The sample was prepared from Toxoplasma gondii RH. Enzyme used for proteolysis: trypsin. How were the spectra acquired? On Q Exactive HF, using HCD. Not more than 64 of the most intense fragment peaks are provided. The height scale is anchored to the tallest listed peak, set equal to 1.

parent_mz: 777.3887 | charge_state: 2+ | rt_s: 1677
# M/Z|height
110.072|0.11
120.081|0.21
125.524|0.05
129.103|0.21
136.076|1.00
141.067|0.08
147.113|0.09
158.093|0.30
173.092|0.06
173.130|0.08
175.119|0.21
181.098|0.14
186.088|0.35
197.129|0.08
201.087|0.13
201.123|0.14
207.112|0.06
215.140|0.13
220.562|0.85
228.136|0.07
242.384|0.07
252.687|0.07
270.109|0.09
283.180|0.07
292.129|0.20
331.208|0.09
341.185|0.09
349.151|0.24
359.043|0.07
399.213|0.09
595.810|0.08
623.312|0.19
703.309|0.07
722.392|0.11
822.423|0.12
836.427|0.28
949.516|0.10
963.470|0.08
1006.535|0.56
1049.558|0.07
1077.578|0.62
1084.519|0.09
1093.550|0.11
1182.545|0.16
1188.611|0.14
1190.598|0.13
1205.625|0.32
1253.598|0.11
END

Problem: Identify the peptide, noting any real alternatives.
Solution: NAYQAGLNVYEGVR - 0.99

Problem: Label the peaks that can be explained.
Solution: y1 = 175.119, y3 = 331.208, y5 = 623.312, y6 = 722.392, y7 = 836.427, y8 = 949.516, y9 = 1006.535, y10 = 1077.578, y11 = 1205.625, b2 = 186.088, b3 = 349.151, y11-NH3 = 1188.611, a2 = 158.093, int LN = 228.136, int YQ = 292.129, immonium Y = 136.076